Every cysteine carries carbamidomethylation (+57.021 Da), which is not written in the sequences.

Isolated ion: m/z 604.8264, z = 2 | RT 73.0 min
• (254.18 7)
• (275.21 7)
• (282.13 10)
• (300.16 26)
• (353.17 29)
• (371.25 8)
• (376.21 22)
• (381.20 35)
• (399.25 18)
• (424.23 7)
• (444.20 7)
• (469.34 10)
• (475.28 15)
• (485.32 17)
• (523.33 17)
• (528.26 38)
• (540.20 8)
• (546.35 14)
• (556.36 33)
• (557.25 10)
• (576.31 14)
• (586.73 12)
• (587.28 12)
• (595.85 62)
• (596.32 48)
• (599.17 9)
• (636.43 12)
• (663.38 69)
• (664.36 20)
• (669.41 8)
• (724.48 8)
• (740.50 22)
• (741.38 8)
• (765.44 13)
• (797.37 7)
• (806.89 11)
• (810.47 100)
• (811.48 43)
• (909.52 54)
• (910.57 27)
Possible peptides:
* EGIVFSTVTAGK: very high
Modified residues: none
Elemental formula: C54H89N13O18
Monoisotopic mass: 1207.6449 Da
Share of listed intensity explained: 66%
Bond coverage: 8 of 11
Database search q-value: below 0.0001
From protein: Peptidase S49 domain-containing protein (AB1Y20_006471, A0AB34IYK5)
Position in protein: 473-484
Organism: Prymnesium parvum
Ion assignments: y3 +AGK 275.21; y4 +T 376.21; y5 +V 475.28; y6 +T 576.31; y7 +S 663.38; y8 +F 810.47; y9 +V 909.52; y11^2+ +GI 540.20; b3 +EGI 300.16; b4 +V 399.25; b5 +F 546.35; b3-18 282.13; b4-18 381.20; b5-18 528.26; a4 371.25; p-18^2+ 595.85; y7 iso1 664.36; y8 iso1 811.48; y9 iso1 910.57

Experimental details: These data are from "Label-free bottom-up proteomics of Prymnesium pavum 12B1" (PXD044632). Sample source (organism): Prymnesium parvum. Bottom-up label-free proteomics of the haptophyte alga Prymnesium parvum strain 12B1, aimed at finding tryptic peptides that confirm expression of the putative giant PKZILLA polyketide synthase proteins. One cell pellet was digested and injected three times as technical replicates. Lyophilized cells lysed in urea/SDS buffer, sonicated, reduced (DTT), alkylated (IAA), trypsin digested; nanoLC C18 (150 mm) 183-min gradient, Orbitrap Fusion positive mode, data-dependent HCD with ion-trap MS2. Sample conditions: strain: 12B1; material: lyophilized cell pellet; extract: tryptic peptides (urea/SDS lysate). Proteins were cut into peptides with trypsin. Instrument = Orbitrap Fusion; fragmentation = CID. The fragment scans are low resolution (about ±0.5 m/z).